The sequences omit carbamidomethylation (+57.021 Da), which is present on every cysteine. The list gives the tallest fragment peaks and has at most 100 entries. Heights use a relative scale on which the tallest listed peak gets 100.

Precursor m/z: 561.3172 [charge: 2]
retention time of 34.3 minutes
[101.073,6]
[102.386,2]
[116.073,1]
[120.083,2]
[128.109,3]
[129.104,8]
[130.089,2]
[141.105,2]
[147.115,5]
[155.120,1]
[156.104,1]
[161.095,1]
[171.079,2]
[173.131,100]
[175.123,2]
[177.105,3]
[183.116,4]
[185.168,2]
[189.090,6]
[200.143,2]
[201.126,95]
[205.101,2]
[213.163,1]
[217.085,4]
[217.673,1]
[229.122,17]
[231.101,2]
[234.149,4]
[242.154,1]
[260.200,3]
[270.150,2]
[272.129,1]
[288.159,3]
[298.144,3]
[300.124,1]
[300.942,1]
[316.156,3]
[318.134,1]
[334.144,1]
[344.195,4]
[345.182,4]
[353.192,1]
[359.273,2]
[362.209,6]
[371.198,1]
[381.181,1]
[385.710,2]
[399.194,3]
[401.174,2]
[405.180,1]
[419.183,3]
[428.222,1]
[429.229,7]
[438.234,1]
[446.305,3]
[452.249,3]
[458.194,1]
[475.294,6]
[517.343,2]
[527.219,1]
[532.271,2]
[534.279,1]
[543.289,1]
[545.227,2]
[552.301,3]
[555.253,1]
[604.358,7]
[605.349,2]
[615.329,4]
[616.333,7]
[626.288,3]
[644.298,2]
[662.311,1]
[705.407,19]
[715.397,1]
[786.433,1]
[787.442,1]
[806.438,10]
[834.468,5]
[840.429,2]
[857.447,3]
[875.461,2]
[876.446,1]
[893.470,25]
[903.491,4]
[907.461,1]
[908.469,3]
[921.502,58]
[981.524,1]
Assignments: y1 +K = 147.115, y2 +L = 260.200, y3 +V = 359.273, y4 +S = 446.305, y5 +A = 517.343, y8 +ETS = 834.468, y9 +S = 921.502, b2 +TV = 201.126, b3 +S = 288.159, y1-H2O = 129.104, y1-NH3 = 130.089, y9-H2O = 903.491, y9-H2O++ = 452.249, b2-H2O = 183.116, b3-H2O = 270.150, b4-H2O = 399.194, a2 = 173.131, TS-CO internal = 161.095, TS-H2O internal = 171.079, VL-CO internal = 185.168, TS internal = 189.090, VL internal = 213.163, SE internal = 217.085, ET internal = 231.101, SET-H2O internal = 300.124, SET internal = 318.134, SASV internal = 345.182
Possible peptides:
#1 TVSETSASVLK - almost certain, 99%
Calculated monoisotopic mass: 1120.5976 Da
Precursor error: +19.8 ppm
Matched intensity: 61%
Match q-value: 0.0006
Protein: DUF2479 domain-containing protein (CNY62_01450, A0A1D2KT36)
Protein positions: 233-243
Precursor neutral mass: 1120.620 Da
Residues the ladder does not order: T1-V2, E4-S6
Looks chimeric with: DLSTTEIQSK (2+, m/z 561.29): b2 = 229.122, y2 = 234.149, b3 = 316.156, y3 = 362.209, y4 = 475.294, y7 = 806.438, y8 = 893.470

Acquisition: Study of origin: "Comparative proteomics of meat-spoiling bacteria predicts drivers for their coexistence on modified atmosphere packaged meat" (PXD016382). Conditions of this sample: material: bacterial cells; medium: meat simulation medium; time: exponential growth phase. The protease here was trypsin. Instrument = Q Exactive HF-X; fragmentation = HCD.